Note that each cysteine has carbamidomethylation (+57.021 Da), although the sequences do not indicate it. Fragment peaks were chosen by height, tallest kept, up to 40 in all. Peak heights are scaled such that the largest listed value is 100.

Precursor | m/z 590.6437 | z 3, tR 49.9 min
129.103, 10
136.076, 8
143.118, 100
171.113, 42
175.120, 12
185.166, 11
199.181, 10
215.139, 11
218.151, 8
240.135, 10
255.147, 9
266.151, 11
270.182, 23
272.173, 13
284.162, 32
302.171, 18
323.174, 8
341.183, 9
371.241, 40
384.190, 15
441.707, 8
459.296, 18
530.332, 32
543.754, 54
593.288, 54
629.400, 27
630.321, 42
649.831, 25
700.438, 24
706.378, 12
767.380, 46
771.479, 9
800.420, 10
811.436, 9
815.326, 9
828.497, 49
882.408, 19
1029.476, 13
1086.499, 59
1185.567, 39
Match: GISTLIVGFDHGSDVPR
Assignment confidence: almost certain, 99%
Molecular formula: C78H124N22O25; Calculated monoisotopic mass: 1768.9108 Da; Share of listed intensity explained: 75%; Bond coverage: 12 of 16; Measured neutral mass: 1768.909 Da
Peak annotations: 175.120 y1, 272.173 y2, 371.241 y3, 630.321 y6, 767.380 y7, 384.190 y7(2+), 882.408 y8, 441.707 y8(2+), 1029.476 y9, 1086.499 y10, 543.754 y10(2+), 1185.567 y11, 593.288 y11(2+), 649.831 y12(2+), 706.378 y13(2+), 800.420 y15(2+), 171.113 b2, 255.147 y2-NH3, 240.135 b3-H2O, 341.183 b4-H2O, 143.118 a2, 215.139 int TL, 270.182 int IVG, 284.162 int IST-H2O, 302.171 int IST

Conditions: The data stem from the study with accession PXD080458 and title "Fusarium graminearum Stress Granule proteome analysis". The sample analysed here came from Fusarium graminearum. Recorded for this sample: extract: stress granule-enriched fraction. The protease used was trypsin. Acquisition instrument: Q Exactive.